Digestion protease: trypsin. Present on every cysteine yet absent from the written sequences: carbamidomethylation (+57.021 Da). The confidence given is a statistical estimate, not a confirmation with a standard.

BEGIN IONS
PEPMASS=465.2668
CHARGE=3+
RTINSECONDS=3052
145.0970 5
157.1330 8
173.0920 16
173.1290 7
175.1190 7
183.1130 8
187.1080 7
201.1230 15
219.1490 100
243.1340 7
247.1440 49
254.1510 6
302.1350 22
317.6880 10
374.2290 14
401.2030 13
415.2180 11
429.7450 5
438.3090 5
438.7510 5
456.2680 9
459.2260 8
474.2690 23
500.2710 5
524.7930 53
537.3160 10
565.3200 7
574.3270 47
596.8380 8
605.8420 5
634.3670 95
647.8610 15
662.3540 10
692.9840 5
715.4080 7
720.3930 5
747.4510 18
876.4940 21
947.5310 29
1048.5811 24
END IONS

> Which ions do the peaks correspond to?
145.0970: TA-CO internal; 173.0920: TA internal; 173.1290: VT-CO internal; 175.1190: y1; 183.1130: VT-H2O internal; 201.1230: VT internal; 219.1490: a2; 243.1340: EL internal; 247.1440: b2; 302.1350: TAE internal; 317.6880: y5++; 374.2290: y6++; 401.2030: VTAE internal; 415.2180: TAEL internal; 429.7450: y7-H2O++; 438.7510: y7++; 474.2690: y8++; 524.7930: y9++; 537.3160: y4; 565.3200: y10-H2O++; 574.3270: y10++; 634.3670: y5; 647.8610: y11++; 747.4510: y6; 876.4940: y7; 947.5310: y8; 1048.5811: y9

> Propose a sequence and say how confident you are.
1. VFVTAELPFSKR [99%]